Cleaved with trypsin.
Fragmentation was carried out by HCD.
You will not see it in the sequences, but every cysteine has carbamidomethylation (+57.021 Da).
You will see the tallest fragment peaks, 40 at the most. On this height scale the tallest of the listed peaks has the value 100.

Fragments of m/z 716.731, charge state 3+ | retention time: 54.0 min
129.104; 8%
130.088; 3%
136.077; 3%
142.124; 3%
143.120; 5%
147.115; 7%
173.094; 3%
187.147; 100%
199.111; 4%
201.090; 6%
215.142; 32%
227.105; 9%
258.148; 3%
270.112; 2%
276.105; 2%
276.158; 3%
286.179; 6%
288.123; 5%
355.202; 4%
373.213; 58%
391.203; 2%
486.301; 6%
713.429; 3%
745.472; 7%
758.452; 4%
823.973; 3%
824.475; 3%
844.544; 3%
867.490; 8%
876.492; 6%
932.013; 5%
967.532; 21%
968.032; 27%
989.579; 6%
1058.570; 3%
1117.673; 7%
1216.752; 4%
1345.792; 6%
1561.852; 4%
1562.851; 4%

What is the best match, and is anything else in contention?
{"TLAESMGIEVKLYNLLPEK": "high"}

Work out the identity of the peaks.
{"129.104": "y1-H2O", "130.088": "y1-NH3", "136.077": "immonium Y", "147.115": "y1", "173.094": "int. AE-CO", "187.147": "a2", "199.111": "int. PE-CO", "201.090": "int. AE", "215.142": "b2", "227.105": "int. PE", "258.148": "y2-H2O", "270.112": "int. AES-H2O", "276.105": "int. SMG", "276.158": "y2", "286.179": "b3", "288.123": "int. AES", "355.202": "y3-H2O", "373.213": "y3", "391.203": "int. LYN", "486.301": "y4", "713.429": "y6", "758.452": "y13^2", "823.973": "y14^2", "824.475": "y14^2 M+1", "867.490": "y15^2", "876.492": "y7", "932.013": "y16^2", "967.532": "y17^2", "968.032": "y17^2 M+1", "989.579": "y8", "1117.673": "y9", "1216.752": "y10", "1345.792": "y11"}

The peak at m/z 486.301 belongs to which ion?
That peak, m/z 486.301, is y4: the last 4 residues (LPEK), charge 1+.

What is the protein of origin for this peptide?
Tyrosine aminotransferase (TAT, P17735), residues 174 to 192.

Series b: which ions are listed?
b2 and b3.

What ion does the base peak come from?
The signal at m/z 187.147 corresponds to a2, namely the first 2 residues (TL), charge 1+, minus CO.